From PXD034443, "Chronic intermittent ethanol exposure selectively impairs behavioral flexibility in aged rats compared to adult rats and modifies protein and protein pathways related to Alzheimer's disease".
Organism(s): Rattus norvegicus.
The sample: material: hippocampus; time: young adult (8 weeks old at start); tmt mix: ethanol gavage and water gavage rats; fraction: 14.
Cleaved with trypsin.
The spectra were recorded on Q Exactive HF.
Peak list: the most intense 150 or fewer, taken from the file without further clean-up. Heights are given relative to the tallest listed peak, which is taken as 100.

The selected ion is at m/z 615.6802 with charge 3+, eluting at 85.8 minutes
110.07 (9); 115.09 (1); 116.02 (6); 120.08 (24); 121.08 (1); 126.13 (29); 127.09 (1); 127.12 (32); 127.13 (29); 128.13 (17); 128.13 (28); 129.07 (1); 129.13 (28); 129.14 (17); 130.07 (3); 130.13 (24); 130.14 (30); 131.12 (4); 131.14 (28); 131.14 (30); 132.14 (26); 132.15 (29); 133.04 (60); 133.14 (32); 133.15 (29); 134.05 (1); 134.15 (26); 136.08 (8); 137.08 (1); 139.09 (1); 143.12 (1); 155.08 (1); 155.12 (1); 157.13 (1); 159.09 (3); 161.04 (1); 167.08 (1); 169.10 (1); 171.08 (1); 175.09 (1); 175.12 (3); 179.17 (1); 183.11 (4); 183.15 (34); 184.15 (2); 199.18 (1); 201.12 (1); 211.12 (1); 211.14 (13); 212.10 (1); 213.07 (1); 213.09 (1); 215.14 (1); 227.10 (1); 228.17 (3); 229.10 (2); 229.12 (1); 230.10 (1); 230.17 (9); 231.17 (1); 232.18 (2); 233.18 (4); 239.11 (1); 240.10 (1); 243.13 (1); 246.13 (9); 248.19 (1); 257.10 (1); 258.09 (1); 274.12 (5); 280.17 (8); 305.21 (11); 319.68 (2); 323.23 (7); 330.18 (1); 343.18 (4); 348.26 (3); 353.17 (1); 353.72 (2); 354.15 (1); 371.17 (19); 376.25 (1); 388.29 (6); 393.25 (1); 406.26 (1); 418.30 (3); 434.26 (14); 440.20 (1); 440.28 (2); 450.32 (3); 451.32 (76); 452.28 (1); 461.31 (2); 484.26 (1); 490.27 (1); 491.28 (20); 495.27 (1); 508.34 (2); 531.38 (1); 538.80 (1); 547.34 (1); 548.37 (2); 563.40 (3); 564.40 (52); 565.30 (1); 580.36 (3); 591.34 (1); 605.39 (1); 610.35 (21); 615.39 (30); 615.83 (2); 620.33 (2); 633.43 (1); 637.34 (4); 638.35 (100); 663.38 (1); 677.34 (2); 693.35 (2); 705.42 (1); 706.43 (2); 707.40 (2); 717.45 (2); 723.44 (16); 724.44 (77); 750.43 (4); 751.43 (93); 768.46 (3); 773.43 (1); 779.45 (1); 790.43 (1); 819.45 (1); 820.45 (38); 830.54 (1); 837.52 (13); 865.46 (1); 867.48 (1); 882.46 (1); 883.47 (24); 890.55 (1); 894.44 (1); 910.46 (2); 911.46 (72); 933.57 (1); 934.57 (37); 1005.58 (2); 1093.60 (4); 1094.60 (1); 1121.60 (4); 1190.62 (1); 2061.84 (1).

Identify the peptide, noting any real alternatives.
[+304.2071]-EGFLC[+57.0215]PLC[+57.0215]LK[+304.2071]
ID confidence: confident

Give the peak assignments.
- Imm-F, 120.08
- Imm-F 13C, 121.08
- reporter ion, 126.13
- reporter ion, 127.12
- reporter ion, 127.13
- reporter ion, 128.13
- reporter ion, 128.13
- reporter ion, 129.13
- reporter ion, 129.14
- reporter ion, 130.13
- reporter ion, 130.14
- reporter ion, 131.14
- reporter ion, 131.14
- reporter ion, 132.14
- reporter ion, 132.15
- Imm-C(cam), 133.04
- reporter ion, 133.14
- reporter ion, 133.15
- Imm-C(cam) 13C, 134.05
- reporter ion, 134.15
- PL-CO internal, 183.15
- PL-CO internal 13C, 184.15
- PL internal, 211.14
- C[+57.0215]P-CO internal, 230.10
- LC[+57.0215]-CO internal, 246.13
- C[+57.0215]P internal, 258.09
- LC[+57.0215] internal, 274.12
- tag ion, 305.21
- LC[+57.0215]P internal, 371.17
- a1, 406.26
- b1, 434.26
- y1, 451.32
- LC[+57.0215]PL internal, 484.26
- b2, 491.28
- y2, 564.40
- a3, 610.35
- b3-H2O, 620.33
- b3, 638.35
- y3-H2O, 706.43
- y3-NH3, 707.40
- a4, 723.44
- y3, 724.44
- b4, 751.43
- y4, 837.52
- a5, 883.47
- b5, 911.46
- y5, 934.57
- a7, 1093.60
- a7 13C, 1094.60
- b7, 1121.60

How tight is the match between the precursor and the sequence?
The computed m/z is 615.6801; the error is therefore +0.1 ppm.

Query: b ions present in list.
b1, b2, b3, b4, b5 and b7.

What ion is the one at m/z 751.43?
mz=751.43; ion=b4; description=the first 4 residues (EGFL), charge 1+

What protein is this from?
Rabenosyn, RAB effector (Rbsn, D3ZL11), residues 12 to 21.